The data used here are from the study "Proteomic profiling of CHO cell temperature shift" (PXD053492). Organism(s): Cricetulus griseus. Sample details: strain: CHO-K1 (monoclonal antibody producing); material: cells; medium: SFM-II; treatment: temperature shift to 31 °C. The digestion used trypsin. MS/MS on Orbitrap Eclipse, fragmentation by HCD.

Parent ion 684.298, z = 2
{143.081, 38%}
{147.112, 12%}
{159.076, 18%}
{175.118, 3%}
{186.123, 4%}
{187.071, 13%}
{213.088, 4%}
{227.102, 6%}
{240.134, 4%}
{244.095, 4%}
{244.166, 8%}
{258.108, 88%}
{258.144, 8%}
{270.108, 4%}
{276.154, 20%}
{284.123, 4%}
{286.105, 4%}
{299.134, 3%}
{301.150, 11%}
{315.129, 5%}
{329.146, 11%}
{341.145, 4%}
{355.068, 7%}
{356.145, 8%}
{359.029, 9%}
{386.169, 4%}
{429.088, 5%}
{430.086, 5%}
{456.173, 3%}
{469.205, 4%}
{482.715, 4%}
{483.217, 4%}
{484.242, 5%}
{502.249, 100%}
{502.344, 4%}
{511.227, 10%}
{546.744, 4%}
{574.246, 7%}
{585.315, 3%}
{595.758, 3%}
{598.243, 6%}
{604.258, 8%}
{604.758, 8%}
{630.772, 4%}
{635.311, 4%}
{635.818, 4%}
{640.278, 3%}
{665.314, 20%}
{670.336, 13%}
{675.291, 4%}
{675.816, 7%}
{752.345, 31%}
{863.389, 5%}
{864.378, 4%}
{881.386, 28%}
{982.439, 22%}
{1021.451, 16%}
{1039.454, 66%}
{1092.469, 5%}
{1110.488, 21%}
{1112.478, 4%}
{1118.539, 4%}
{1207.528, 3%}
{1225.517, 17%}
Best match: AADAGTESYPEEK
P(correct): 99%
Mods: none
Chemical formula: C57H86N14O25
Calculated monoisotopic mass: 1366.5889 Da
Intensity explained: 80%
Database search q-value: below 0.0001
Source protein: Calcium uptake protein 1, mitochondrial (Micu1, A0A8C2QGM6)
Location: 89-101
Organism: Cricetulus griseus
Stretches of unproven order: P10-E11
Annotated peaks:
b2 143.081
y1 147.112
internal GT 159.076
internal AD 187.071
internal PE 227.102
b3 258.108
y2-H2O 258.144
y2 276.154
a4 301.150
internal ADAG 315.129
b4 329.146
internal PEE 356.145
b5 386.169
b6-H2O 469.205
y8-H2O++ 482.715
y8-H2O++ 13C 483.217
y4-H2O 484.242
y4 502.249
y9-H2O++ 511.227
y10-H2O++ 546.744
b7-H2O 598.243
y11-H2O++ 604.258
y11-H2O++ 13C 604.758
y5 665.314
parent-H2O++ 675.291
y6 752.345
y7 881.386
y8 982.439
y9-H2O 1021.451
y9 1039.454
y10 1110.488
y11 1225.517